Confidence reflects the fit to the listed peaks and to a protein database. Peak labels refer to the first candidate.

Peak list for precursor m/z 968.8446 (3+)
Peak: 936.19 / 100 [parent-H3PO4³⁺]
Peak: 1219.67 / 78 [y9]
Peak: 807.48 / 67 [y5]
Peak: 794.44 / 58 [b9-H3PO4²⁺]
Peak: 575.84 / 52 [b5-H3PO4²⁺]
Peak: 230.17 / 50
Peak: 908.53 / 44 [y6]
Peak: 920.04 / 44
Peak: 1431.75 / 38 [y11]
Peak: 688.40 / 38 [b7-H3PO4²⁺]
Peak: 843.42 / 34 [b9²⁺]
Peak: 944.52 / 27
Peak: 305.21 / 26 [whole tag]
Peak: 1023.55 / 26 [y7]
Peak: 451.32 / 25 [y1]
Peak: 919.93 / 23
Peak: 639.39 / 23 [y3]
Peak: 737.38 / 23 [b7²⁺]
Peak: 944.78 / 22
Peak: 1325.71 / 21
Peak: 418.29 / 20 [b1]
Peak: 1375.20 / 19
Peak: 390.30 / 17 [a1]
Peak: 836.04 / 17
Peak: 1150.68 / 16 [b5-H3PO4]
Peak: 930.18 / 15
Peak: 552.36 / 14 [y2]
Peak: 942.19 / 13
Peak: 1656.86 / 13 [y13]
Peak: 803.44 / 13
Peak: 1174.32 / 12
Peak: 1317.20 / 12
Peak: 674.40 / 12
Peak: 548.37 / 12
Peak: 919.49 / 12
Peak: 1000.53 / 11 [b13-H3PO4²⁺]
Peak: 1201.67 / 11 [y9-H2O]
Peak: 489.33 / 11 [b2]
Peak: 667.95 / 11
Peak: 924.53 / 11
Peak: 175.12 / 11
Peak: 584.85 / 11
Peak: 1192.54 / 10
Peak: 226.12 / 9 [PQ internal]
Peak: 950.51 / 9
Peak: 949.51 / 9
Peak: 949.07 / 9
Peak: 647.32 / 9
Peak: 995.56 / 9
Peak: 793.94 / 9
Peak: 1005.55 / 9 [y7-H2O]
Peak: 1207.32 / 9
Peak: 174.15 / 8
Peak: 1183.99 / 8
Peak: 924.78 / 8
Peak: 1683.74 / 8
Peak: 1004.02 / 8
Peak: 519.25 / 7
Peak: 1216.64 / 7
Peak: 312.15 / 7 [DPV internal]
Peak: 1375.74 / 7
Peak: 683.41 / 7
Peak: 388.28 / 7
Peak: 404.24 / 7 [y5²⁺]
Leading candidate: (+304.21)-IAC(+57.02)K(+304.21)S(+79.97)PQPDPVDTPASTK(+304.21)
ID confidence: confident
Modifications: a TMTpro tag on the N-terminus, carbamidomethylation on C3, a TMTpro tag on K4, phosphorylation on S5 and a TMTpro tag on K18; Formula: C105[13C]21H210N25[15N]6O41PS; Calculated mass: 2903.5285 Da; Precursor mass error: -5.7 ppm; Intensity explained: 60%; Bonds covered: 11 of 17; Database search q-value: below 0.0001; From protein: Proliferation marker protein Ki-67 (MKI67, P46013); Organism: Homo sapiens; Observed mass: 2903.512 Da

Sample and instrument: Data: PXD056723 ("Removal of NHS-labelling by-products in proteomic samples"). The study's record names Homo sapiens and Bos taurus. Sample details: strain: Expi293; material: cell line tryptic peptides; treatment: pooled quench conditions; extract: phosphopeptide enriched (Zr IMAC); pooled channels: Tris, hydroxylamine, methylamine quench. Protein cleavage by trypsin. Data were collected with HCD fragmentation on Orbitrap Ascend.